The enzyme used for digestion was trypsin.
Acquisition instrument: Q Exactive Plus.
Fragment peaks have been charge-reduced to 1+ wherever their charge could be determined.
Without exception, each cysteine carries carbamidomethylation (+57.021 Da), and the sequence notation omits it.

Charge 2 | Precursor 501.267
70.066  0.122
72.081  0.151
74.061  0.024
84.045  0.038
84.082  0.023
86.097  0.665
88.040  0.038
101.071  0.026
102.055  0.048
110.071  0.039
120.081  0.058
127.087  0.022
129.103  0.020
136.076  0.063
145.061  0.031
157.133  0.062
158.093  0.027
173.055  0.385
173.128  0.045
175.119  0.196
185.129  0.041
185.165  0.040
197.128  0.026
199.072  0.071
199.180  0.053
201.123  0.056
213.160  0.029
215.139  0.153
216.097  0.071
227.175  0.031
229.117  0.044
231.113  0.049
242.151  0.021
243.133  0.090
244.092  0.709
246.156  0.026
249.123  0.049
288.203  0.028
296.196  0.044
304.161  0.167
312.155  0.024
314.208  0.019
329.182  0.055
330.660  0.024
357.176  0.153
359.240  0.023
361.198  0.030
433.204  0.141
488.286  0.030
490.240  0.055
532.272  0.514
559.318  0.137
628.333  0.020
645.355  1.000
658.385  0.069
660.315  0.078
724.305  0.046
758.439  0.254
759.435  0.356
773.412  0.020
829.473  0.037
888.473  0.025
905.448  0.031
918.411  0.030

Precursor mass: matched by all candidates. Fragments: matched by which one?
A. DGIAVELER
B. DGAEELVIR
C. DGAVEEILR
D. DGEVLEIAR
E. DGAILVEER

E, namely DGAILVEER. Matched b and y ion counts: 6 for A, 6 for B, 6 for C, 6 for D and 10 for E.

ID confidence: 0.99
Labelled peaks: imm(V) = 72.081, imm(E-H2O) = 84.045, imm(L/I) = 86.097, a(1) = 88.040, imm(E) = 102.055, a(2) = 145.061, int. AI-CO = 157.133, y(1)-NH3 = 158.093, b(2) = 173.055, y(1) = 175.119, int. AI = 185.129, int. LV-CO = 185.165, int. IL-CO = 199.180, int. VE-CO = 201.123, int. LV = 213.160, a(3) = 216.097, int. IL = 227.175, int. VE = 229.117, int. GAI = 242.151, b(3) = 244.092, y(2) = 304.161, a(4) = 329.182, b(4) = 357.176, y(3) = 433.204, y(4) = 532.272, y(5)-NH3 = 628.333, y(5) = 645.355, y(6) = 758.439, y(7) = 829.473